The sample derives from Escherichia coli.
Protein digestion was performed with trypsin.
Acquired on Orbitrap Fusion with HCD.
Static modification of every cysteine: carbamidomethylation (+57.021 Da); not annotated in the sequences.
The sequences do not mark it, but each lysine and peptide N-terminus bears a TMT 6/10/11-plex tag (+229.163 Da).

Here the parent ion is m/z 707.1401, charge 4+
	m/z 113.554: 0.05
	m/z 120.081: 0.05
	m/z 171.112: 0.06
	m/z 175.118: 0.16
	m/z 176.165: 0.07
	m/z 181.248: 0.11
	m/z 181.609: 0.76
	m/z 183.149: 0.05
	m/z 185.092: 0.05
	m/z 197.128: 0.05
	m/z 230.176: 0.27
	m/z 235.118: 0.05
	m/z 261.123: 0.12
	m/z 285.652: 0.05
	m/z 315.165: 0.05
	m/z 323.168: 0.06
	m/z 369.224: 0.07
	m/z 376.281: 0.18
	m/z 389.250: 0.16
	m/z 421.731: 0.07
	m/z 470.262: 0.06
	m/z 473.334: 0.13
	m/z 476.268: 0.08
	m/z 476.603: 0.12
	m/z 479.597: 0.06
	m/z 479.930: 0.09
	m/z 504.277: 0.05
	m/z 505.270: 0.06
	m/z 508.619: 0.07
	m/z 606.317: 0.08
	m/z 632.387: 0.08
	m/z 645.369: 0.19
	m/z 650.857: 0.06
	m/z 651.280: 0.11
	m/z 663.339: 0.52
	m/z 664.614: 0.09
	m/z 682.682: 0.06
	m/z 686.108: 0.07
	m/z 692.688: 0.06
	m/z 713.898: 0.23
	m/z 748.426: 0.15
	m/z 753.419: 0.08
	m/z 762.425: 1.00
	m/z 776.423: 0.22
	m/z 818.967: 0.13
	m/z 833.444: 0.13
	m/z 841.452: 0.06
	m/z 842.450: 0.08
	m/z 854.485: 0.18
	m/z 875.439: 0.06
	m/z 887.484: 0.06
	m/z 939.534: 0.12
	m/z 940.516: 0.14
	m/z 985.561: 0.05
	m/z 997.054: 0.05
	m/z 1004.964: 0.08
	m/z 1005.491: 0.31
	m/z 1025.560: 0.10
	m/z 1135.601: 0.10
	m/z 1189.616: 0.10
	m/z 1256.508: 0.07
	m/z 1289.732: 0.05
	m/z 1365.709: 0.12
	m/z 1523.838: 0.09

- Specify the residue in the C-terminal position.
  Arginine, written R.

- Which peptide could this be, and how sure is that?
  MGSTGIGN(+0.98)GIAIPHGKLEEDTLR
Confidence in the match: 0.98
Alternative assignments: none in contention

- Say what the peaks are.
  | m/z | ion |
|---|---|
| 171.112 | int. GI |
| 175.118 | y1 |
| 235.118 | int. PH |
| 389.250 | y3 |
| 476.268 | y10³⁺ |
| 476.603 | y10³⁺+i |
| 504.277 | y4 |
| 505.270 | b3 |
| 508.619 | y11³⁺ |
| 606.317 | b4 |
| 645.369 | y9²⁺ |
| 663.339 | b5 |
| 713.898 | y10²⁺ |
| 748.426 | a6 |
| 753.419 | y11-H2O²⁺ |
| 762.425 | y11²⁺ |
| 776.423 | b6 |
| 818.967 | y12²⁺ |
| 833.444 | b7 |
| 854.485 | y13²⁺ |
| 875.439 | y7 |
| 939.534 | y15²⁺ |
| 997.054 | y16²⁺ |
| 1005.491 | b9 |
| 1025.560 | y17²⁺ |
| 1189.616 | b11 |
| 1289.732 | y9 |
| 1523.838 | y11 |

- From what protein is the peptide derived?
  Nitrogen regulatory protein (ptsN, P69829), residues 60 to 82.

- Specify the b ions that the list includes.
  b3, b4, b5, b6, b7, b9 and b11.

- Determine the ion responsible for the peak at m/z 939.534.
  The peak at m/z 939.534 is y15²⁺: the last 15 residues (GIAIPHGKLEEDTLR), charge 2+.

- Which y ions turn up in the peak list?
  y1, y3, y4, y7, y9, y10, y11, y12, y13, y15, y16 and y17.